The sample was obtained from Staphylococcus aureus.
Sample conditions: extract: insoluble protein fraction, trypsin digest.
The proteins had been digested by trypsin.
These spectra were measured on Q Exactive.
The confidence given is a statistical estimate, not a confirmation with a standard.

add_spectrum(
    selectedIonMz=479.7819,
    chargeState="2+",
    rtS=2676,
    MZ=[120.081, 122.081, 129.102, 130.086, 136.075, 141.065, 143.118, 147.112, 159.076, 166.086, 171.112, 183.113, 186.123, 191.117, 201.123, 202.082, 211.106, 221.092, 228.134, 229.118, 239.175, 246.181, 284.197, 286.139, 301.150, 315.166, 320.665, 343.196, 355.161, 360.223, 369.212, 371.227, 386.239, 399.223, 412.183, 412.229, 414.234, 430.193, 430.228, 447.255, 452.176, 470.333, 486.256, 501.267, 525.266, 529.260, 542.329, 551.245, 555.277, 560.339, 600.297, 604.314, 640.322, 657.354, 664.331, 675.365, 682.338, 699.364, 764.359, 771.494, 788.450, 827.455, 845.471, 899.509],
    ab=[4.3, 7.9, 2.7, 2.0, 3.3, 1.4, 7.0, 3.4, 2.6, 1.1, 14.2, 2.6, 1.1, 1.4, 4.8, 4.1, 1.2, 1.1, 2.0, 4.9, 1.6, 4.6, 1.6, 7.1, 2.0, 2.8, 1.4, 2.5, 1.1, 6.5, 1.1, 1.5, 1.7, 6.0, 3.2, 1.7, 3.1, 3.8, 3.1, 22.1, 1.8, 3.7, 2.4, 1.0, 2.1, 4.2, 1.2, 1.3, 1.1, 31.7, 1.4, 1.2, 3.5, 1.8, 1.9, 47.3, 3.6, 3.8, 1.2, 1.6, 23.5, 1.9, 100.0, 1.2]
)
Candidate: IGLDISNVK (99%)
PTMs: none
Precursor mass error: -0.3 ppm
Bonds covered: 8 of 8
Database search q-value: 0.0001
Order not shown by the fragments: none
Marked peaks: [(129.10, "y1-H2O"), (130.09, "y1-NH3"), (143.12, "a2"), (147.11, "y1"), (171.11, "b2"), (183.11, "IS-H2O internal"), (201.12, "IS internal"), (202.08, "SN internal"), (229.12, "LD internal"), (246.18, "y2"), (284.20, "b3"), (286.14, "GLD internal"), (301.15, "SNV internal"), (315.17, "ISN internal"), (343.20, "y3-NH3"), (360.22, "y3"), (371.23, "a4"), (399.22, "b4"), (414.23, "y8-H2O²⁺"), (430.19, "DISN internal"), (430.23, "y4-NH3"), (447.26, "y4"), (542.33, "y5-H2O"), (560.34, "y5"), (657.35, "y6-H2O"), (675.37, "y6"), (788.45, "y7"), (827.46, "y8-H2O"), (845.47, "y8")]